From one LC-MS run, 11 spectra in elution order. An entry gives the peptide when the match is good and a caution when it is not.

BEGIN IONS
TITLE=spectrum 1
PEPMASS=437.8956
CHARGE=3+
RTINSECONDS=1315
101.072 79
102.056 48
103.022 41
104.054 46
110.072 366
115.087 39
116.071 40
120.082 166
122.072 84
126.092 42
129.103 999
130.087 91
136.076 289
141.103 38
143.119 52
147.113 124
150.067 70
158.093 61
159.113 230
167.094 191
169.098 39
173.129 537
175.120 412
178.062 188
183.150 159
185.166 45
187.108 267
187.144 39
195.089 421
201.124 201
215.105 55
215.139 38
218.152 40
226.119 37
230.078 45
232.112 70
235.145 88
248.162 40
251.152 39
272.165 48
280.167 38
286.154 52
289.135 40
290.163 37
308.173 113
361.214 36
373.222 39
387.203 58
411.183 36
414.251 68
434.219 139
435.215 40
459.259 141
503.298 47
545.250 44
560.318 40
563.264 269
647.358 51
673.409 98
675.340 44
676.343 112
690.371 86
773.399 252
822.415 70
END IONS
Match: GHLCKPIEMQR, secure
Modified residues: none
Molecular formula: C55H94N18O15S2
Mass error: +4.7 ppm
Source protein: Uncharacterized protein (KsCSTR_32730, Q1Q4L1)
Organism: Kuenenia stuttgartiensis
Fragment annotation: 175.120 is y1; 434.219 is y3; 563.264 is y4; 676.343 is y5; 773.399 is y6; 387.203 is y6++; 195.089 is b2; 308.173 is b3; 411.183 is b4; 158.093 is y1-NH3; 286.154 is y2-NH3; 545.250 is y4-H2O; 290.163 is b3-H2O; 167.094 is a2; 101.072 is Imm-Q; 102.056 is Imm-E; 104.054 is Imm-M; 110.072 is Imm-H

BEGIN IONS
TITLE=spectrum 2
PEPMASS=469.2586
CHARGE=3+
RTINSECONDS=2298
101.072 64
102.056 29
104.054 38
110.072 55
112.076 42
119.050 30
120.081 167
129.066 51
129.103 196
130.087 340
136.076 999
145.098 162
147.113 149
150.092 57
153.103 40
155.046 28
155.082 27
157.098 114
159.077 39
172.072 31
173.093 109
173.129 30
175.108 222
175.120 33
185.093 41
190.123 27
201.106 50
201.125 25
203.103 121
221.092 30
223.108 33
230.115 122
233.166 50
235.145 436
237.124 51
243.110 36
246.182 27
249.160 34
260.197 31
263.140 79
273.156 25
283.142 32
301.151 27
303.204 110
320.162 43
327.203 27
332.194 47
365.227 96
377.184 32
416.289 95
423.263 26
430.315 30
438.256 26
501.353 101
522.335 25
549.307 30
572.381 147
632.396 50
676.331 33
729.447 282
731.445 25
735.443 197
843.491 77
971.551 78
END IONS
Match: YVTAGANPMALK(me)R, probable
Modified residues: methylation on K12
Molecular formula: C62H104N18O17S
Mass error: -0.6 ppm
Source protein: Chaperonin GroEL (groEL, Q1PY41)
Organism: Kuenenia stuttgartiensis
Fragment annotation: 175.120 is y1; 430.315 is y3; 501.353 is y4; 632.396 is y5; 729.447 is y6; 365.227 is y6++; 843.491 is y7; 971.551 is y9; 263.140 is b2; 235.145 is a2; 230.115 is int(TAG); 243.110 is int(GAN); 283.142 is int(ANP); 301.151 is int(TAGA); 104.054 is Imm-M; 136.076 is Imm-Y

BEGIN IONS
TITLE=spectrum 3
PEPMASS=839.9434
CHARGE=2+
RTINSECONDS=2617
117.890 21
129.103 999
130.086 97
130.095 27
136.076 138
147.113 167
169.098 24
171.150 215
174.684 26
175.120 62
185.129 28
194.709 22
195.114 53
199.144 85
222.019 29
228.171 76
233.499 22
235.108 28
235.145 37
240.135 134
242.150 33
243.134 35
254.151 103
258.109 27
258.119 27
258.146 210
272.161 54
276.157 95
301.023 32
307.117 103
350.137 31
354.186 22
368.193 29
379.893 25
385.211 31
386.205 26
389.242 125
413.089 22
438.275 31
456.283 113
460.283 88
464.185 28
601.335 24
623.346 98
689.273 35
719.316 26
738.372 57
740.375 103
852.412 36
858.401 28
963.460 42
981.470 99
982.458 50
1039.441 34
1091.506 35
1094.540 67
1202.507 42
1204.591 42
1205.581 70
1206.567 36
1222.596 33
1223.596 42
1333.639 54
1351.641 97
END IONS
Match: VVKEQLENDYALEK at M+1, secure
Modified residues: none
Molecular formula: C74H120N18O26
Source protein: Bacterioferritin (bfr, Q1Q5F8)
Organism: Kuenenia stuttgartiensis
Fragment annotation: 147.113 is y1; 276.157 is y2; 389.242 is y3; 460.283 is y4; 623.346 is y5; 738.372 is y6; 852.412 is y7; 981.470 is y8; 1094.540 is y9; 1222.596 is y10; 1351.641 is y11; 740.375 is y12++; 199.144 is b2; 456.283 is b4; 129.103 is y1-H2O; 130.086 is y1-NH3; 258.146 is y2-H2O; 963.460 is y8-H2O; 1204.591 is y10-H2O; 1205.581 is y10-NH3; 1333.639 is y11-H2O; 438.275 is b4-H2O; 171.150 is a2; 185.129 is int(AL); 228.171 is int(VK); 235.108 is int(YA); 242.150 is int(QL); 243.134 is int(LE); 258.109 is int(EQ); 350.137 is int(DYA); 368.193 is int(KEQ-H2O); 386.205 is int(KEQ); 136.076 is Imm-Y; 1223.596 is y10 iso1

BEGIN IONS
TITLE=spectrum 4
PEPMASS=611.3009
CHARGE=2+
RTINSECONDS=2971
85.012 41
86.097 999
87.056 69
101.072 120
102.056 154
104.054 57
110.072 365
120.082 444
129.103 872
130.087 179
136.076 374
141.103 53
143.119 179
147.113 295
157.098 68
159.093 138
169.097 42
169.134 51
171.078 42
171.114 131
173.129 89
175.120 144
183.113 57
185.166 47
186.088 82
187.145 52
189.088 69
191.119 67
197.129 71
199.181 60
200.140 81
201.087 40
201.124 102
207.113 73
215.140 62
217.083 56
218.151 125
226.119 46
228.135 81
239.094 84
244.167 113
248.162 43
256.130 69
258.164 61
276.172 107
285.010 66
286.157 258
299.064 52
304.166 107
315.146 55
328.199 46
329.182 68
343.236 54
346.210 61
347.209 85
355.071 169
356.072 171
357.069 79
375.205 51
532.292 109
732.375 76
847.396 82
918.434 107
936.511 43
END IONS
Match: (fo)-KFADAEWQAK, favoured; else K(fo)FADAEWQAK, outside chance
Fragment annotation (best match): 147.113 is y1; 218.151 is y2; 346.210 is y3; 532.292 is y4; 732.375 is y6; 847.396 is y7; 918.434 is y8; 157.098 is b1; 304.166 is b2; 375.205 is b3; 130.087 is y1-NH3; 200.140 is y2-H2O; 201.124 is y2-NH3; 328.199 is y3-H2O; 329.182 is y3-NH3; 286.157 is b2-H2O; 129.103 is a1; 276.172 is a2; 347.209 is a3; 201.087 is int(AE); 315.146 is int(WQ); 101.072 is Imm-Q; 102.056 is Imm-E; 120.082 is Imm-F; 159.093 is Imm-W

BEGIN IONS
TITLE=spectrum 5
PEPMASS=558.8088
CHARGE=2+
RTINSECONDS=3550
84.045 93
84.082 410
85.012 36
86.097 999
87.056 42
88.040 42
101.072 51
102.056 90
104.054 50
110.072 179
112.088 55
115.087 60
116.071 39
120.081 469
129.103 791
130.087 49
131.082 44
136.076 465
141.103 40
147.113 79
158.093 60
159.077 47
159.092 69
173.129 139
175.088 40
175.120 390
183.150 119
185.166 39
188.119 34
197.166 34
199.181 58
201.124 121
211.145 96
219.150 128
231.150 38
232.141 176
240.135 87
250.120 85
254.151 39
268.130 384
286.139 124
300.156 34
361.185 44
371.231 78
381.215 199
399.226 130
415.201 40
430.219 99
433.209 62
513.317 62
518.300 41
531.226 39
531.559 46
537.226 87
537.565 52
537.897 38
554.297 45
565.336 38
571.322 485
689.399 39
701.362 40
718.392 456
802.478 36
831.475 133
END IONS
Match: EK(fo)IFPIEGR, uncertain; else (fo)-EKIFPIEGR, outside chance
Source protein: Hydrazine synthase subunit alpha (kuste2861, Q1Q0T2)
Organism: Kuenenia stuttgartiensis
Fragment annotation (best match): 175.120 is y1; 232.141 is y2; 361.185 is y3; 571.322 is y5; 718.392 is y6; 831.475 is y7; 286.139 is b2; 399.226 is b3; 158.093 is y1-NH3; 554.297 is y5-NH3; 701.362 is y6-NH3; 268.130 is b2-H2O; 381.215 is b3-H2O; 102.056 is a1; 371.231 is a3; 183.150 is int(PI-CO); 211.145 is int(PI); 300.156 is int(IEG); 84.045 is Imm-E-H2O; 86.097 is Imm-L/I; 112.088 is Imm-R-NH3; 120.081 is Imm-F

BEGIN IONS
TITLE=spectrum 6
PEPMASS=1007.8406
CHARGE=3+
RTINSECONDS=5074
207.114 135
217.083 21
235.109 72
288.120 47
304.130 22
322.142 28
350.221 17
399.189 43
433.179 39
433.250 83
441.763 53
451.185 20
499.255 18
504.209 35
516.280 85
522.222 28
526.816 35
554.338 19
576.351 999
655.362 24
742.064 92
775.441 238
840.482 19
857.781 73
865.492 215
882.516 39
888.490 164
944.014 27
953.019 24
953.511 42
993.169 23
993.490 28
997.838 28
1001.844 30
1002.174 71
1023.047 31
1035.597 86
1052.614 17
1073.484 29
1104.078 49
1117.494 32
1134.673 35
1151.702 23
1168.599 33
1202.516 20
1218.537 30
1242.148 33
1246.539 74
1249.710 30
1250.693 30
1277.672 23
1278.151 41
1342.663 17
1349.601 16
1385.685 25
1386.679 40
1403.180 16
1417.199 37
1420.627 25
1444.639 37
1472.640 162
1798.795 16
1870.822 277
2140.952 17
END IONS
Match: SFSEAFEYREPEPSVDVGLPLRPTER(me), outside chance; else SFSEAFEYREPEPSVDVGLPLRPTE(me)R, outside chance
Fragment annotation (best match): 516.280 is y4; 882.516 is y7; 441.763 is y7++; 526.816 is y9++; 1151.702 is y10; 576.351 is y10++; 775.441 is y14++; 888.490 is y16++; 953.019 is y17++; 235.109 is b2; 322.142 is b3; 451.185 is b4; 522.222 is b5; 1117.494 is b9; 1246.539 is b10; 1472.640 is b12; 1870.822 is b16; 1417.199 is b25++; 499.255 is y4-NH3; 865.492 is y7-NH3; 433.250 is y7-NH3++; 1035.597 is y9-NH3; 1134.673 is y10-NH3; 944.014 is y17-H2O++; 1104.078 is y19-NH3++; 1168.599 is y20-NH3++; 1242.148 is y21-NH3++; 1385.685 is y24-NH3++; 304.130 is b3-H2O; 504.209 is b5-H2O; 207.114 is a2; 1444.639 is a12; 1001.844 is p-H2O+++; 1002.174 is p-NH3+++; 217.083 is int(SE); 288.120 is int(SEA); 399.189 is int(PSVD)

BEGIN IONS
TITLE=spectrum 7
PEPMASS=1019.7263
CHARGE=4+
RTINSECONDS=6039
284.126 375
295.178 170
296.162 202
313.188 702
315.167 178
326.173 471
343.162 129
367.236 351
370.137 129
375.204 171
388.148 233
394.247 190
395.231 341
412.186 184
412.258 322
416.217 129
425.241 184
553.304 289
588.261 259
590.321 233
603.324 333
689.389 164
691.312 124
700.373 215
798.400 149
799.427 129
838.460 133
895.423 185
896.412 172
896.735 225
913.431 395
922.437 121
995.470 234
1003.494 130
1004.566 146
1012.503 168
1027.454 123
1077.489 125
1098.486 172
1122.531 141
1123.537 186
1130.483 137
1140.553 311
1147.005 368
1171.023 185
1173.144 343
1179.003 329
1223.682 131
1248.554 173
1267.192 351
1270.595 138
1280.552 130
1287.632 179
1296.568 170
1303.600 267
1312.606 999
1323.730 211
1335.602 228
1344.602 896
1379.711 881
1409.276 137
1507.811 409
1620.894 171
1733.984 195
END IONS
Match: SLNTGDPLDVQFVPGESTYFNM(ox)AVWNGDREDRN(deam)GQK at M+2, probable
Modified residues: oxidation on M22 and deamidation on N33
Molecular formula: C175H261N49O62S
Source protein: Nitrite oxidoreductase subunit C (nrxC, Q1PZD4)
Organism: Kuenenia stuttgartiensis
Fragment annotation: 603.324 is y5; 1003.494 is y8; 1027.454 is y17++; 1344.602 is y23++; 896.735 is y23+++; 315.167 is b3; 416.217 is b4; 588.261 is b6; 798.400 is b8; 913.431 is b9; 1012.503 is b10; 1140.553 is b11; 1287.632 is b12; 1312.606 is y23-CH4SO++; 1335.602 is y23-H2O++; 895.423 is b9-H2O; 896.412 is b9-NH3; 995.470 is b10-NH3; 1122.531 is b11-H2O; 1123.537 is b11-NH3; 1270.595 is b12-NH3; 284.126 is int(PGE); 326.173 is int(DPL); 343.162 is int(DVQ); 375.204 is int(VQF); 388.148 is int(NTGD); 412.186 is int(TYF); 425.241 is int(PLDV); 553.304 is int(PLDVQ); 700.373 is int(PLDVQF)

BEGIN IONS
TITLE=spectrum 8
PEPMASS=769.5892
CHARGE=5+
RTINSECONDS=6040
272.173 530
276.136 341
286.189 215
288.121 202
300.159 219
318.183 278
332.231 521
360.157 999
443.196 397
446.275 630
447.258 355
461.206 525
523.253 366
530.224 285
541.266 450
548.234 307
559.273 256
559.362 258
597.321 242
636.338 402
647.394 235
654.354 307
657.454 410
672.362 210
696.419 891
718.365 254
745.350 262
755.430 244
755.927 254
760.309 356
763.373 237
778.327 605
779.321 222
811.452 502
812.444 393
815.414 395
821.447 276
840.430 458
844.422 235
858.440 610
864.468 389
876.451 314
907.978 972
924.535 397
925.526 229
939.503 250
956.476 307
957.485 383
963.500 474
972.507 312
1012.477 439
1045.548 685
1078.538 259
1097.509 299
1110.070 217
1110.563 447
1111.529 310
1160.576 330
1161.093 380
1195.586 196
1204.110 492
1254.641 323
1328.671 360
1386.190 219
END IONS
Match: GTTEGLIFGVPDFTSTEFQSSMTDKQIIDHINKGK at M+2, secure
Modified residues: none
Molecular formula: C169H265N43O57S
Source protein: Class I small soluble cyt c (naxS, Q1Q7P3)
Organism: Kuenenia stuttgartiensis
Fragment annotation: 332.231 is y3; 446.275 is y4; 559.362 is y5; 696.419 is y6; 811.452 is y7; 924.535 is y8; 647.394 is y11++; 755.430 is y13++; 864.468 is y15++; 907.978 is y16++; 1045.548 is y18++; 1110.070 is y19++; 1160.576 is y20++; 1204.110 is y21++; 1254.641 is y22++; 956.476 is y25+++; 559.273 is b6; 672.362 is b7; 876.451 is b9; 812.444 is y14-NH3++; 963.500 is y17-NH3++; 1195.586 is y21-NH3++; 541.266 is b6-H2O; 654.354 is b7-H2O; 858.440 is b9-H2O; 276.136 is int(FQ); 288.121 is int(TEG); 300.159 is int(EGL); 318.183 is int(IFG); 360.157 is int(PDF); 461.206 is int(PDFT); 755.927 is y13++ iso1; 1110.563 is y19++ iso1

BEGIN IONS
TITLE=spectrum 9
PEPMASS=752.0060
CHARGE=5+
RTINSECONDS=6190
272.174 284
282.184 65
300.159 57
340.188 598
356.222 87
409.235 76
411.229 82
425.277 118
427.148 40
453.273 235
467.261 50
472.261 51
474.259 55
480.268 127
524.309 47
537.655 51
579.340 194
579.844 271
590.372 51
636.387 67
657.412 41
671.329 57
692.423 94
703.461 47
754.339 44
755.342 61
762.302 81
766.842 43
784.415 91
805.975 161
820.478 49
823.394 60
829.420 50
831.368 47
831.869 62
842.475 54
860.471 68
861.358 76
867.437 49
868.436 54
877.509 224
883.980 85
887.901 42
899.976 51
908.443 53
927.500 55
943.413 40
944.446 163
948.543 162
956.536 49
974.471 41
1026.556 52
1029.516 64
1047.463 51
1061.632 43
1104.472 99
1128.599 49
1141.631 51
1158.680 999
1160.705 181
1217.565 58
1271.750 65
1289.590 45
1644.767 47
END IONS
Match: LLEEGELPDHPADEVWGLAAPLEIPLAGQIVAHPR at M+3, secure
Modified residues: none
Molecular formula: C171H266N44O51
Fragment annotation: 272.174 is y2; 409.235 is y3; 480.268 is y4; 579.340 is y5; 692.423 is y6; 820.478 is y7; 877.509 is y8; 948.543 is y9; 1061.632 is y10; 1158.680 is y11; 579.844 is y11++; 1271.750 is y12; 636.387 is y12++; 805.975 is y15++; 537.655 is y15+++; 356.222 is b3; 671.329 is b6; 784.415 is b7; 1644.767 is b15; 944.446 is b17++; 860.471 is y8-NH3; 282.184 is int(APL); 300.159 is int(GEL); 340.188 is int(ELP); 411.229 is int(APLE); 453.273 is int(PLEI); 467.261 is int(PLAGQ)

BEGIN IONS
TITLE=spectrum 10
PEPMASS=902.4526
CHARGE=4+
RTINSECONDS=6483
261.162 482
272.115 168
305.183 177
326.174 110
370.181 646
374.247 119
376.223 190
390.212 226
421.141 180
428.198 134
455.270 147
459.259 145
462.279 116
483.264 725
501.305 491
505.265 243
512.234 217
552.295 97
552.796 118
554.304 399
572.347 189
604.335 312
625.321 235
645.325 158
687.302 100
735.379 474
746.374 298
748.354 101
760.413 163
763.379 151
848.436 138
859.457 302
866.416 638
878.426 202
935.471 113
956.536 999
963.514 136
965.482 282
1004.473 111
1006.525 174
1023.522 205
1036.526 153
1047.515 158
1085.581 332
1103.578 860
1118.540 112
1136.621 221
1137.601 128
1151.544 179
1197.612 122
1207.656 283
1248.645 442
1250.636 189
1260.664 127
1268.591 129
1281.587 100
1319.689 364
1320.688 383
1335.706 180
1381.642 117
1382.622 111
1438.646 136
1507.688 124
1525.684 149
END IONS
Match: FIINPTHAELAQSSMDIVISGTEDAVMMVEASAK at M+1, secure
Modified residues: none
Molecular formula: C155H253N39O53S3
Source protein: Polyribonucleotide nucleotidyltransferase (pnp, Q1PVN2)
Organism: Kuenenia stuttgartiensis
Fragment annotation: 305.183 is y3; 376.223 is y4; 505.265 is y5; 604.335 is y6; 735.379 is y7; 866.416 is y8; 965.482 is y9; 1036.526 is y10; 1151.544 is y11; 1381.642 is y13; 1438.646 is y14; 1525.684 is y15; 261.162 is b2; 374.247 is b3; 1023.522 is b9; 1136.621 is b10; 1207.656 is b11; 1335.706 is b12; 878.426 is b16++; 1507.688 is y15-H2O; 1006.525 is b9-NH3; 746.374 is b14-H2O++; 421.141 is int(SSMD)

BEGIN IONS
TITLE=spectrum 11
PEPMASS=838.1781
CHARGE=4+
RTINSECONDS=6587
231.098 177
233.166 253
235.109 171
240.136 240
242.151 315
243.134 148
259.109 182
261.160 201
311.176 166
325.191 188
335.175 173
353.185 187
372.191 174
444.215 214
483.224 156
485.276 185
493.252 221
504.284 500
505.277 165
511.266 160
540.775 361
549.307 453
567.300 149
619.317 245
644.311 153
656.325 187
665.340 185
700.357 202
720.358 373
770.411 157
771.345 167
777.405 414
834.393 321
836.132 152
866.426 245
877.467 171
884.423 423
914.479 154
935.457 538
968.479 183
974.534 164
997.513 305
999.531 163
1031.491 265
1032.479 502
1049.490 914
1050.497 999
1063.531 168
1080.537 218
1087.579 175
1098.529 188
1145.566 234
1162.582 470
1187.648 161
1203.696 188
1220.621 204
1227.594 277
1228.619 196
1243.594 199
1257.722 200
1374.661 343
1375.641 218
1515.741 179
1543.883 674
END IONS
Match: LPEGSVWDITEFLLSQSGNLLNTNTDSLER at M+1, probable
Modified residues: none
Molecular formula: C146H230N38O52
Fragment annotation: 504.284 is y4; 619.317 is y5; 720.358 is y6; 834.393 is y7; 935.457 is y8; 1049.490 is y9; 1162.582 is y10; 884.423 is b8; 997.513 is b9; 1098.529 is b10; 1227.594 is b11; 1374.661 is b12; 1031.491 is y9-H2O; 1032.479 is y9-NH3; 1145.566 is y10-NH3; 1515.741 is y14-H2O; 866.426 is y16-NH3++; 1080.537 is b10-H2O; 372.191 is int(SGNL); 1050.497 is y9 iso1

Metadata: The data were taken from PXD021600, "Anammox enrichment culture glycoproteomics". The study's record names Candidatus Kuenenia stuttgartensis and Candidatus Brocadia sapporoensis. Conditions of this sample: material: enrichment culture biomass. enzyme=trypsin. For these measurements the instrument was Q Exactive and fragmentation was done by HCD.